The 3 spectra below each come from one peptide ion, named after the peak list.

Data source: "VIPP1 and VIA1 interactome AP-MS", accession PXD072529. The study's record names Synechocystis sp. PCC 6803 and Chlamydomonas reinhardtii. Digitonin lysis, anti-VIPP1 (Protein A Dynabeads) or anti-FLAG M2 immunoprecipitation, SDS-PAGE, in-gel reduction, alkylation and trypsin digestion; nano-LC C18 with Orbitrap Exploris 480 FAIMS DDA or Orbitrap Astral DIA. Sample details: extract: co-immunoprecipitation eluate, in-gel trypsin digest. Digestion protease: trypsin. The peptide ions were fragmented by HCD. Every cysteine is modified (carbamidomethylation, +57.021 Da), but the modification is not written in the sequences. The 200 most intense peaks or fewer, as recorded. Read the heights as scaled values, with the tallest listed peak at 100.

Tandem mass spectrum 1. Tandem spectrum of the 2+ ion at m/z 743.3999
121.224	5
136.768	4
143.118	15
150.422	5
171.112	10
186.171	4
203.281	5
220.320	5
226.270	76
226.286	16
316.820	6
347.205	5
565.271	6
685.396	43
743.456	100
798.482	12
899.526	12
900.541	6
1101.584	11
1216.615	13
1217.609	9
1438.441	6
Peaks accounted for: 685.396: y(6), 798.482: y(7), 899.526: y(8), 1101.584: y(10), 1216.615: y(11), 171.112: b(2), 143.118: a(2), 1217.609: y(11) iso1
Call: GIVDSDTLPLNVSR (90%)
Chemical formula: C63H108N18O23
Calculated monoisotopic mass: 1484.7835 Da
Protein match: Heat shock protein 90B (HSP90B, A0A220IUF1)
Location: 438-451

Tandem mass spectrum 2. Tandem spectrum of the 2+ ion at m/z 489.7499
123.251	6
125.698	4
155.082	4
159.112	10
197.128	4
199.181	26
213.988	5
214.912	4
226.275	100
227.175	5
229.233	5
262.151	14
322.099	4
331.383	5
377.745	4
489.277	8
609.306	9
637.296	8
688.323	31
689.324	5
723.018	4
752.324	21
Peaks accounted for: 262.151: y(2), 637.296: y(5), 752.324: y(6), 227.175: b(2), 688.323: y(6)-64, 199.181: a(2), 689.324: y(6)-64 iso1
Call: LIDM[+15.9949]LDSR (90%)
Chemical formula: C40H71N11O15S
Calculated monoisotopic mass: 977.4852 Da
Protein match: RNA helicase (CHLRE_01g028200v5, A0A2K3E6J3)
Location: 188-195

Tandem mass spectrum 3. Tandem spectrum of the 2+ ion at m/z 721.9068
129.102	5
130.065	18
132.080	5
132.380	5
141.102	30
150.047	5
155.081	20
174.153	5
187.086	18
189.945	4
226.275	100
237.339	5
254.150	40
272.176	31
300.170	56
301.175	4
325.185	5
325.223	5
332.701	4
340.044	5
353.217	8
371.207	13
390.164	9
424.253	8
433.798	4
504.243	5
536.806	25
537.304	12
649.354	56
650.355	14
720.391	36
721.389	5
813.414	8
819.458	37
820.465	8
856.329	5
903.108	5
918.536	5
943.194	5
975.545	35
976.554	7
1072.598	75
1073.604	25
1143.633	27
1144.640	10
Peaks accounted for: 649.354: y(5), 819.458: y(7), 918.536: y(8), 975.545: y(9), 1072.598: y(10), 536.806: y(10)^2, 1143.633: y(11), 300.170: b(2), 371.207: b(3), 129.102: y(1)-18, 272.176: a(2), 155.081: internal PG, 254.150: internal PGV, 325.185: internal APGV, 353.217: internal PGVV, 390.164: internal PEY, 424.253: internal PGVVA, 301.175: b(2) iso1, 537.304: y(10)^2 iso1, 650.355: y(5) iso1, 820.465: y(7) iso1, 976.554: y(9) iso1, 1073.604: y(10) iso1, 1144.640: y(11) iso1
Call: LWAPGVVAPEYLK (99%)
Chemical formula: C71H107N15O17
Calculated monoisotopic mass: 1441.7969 Da